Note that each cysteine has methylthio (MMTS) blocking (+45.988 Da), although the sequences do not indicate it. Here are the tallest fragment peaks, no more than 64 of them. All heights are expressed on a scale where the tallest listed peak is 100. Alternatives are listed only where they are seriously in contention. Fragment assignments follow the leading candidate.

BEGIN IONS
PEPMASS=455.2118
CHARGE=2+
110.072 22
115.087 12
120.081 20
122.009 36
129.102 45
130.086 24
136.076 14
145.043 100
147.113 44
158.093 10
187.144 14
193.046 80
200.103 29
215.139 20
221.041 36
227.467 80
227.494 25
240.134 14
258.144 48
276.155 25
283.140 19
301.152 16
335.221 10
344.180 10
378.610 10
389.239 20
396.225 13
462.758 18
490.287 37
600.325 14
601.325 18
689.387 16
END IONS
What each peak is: a1 122.009, y1-H2O 129.102, y1-NH3 130.086, y1 147.113, internal TL-CO 187.144, a2 193.046, internal AQ 200.103, internal TL 215.139, b2 221.041, y2-H2O 258.144, y2 276.155, internal AQT-H2O 283.140, internal AQT 301.152, internal TLE 344.180, y3 389.239, y4 490.287, y5-NH3 601.325, y6 689.387
Top hit: CAAQTLEK
Assignment confidence: 99%
Next best: none in contention
Modified residues: only the fixed ones
Monoisotopic mass: 908.4096 Da
Precursor mass error: -0.6 ppm
Explained intensity: 60%
Backbone bonds with an ion: 5 of 7
Measured neutral mass: 908.409 Da
Residues whose order the peaks leave open: C1-A2, A3-Q4

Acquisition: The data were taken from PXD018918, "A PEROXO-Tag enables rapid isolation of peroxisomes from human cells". The sample analysed here came from Homo sapiens. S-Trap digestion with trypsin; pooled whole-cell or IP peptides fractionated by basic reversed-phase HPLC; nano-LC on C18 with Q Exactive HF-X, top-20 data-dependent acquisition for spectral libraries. Proteins were cut into peptides with trypsin. The measurements were made on Q Exactive HF-X.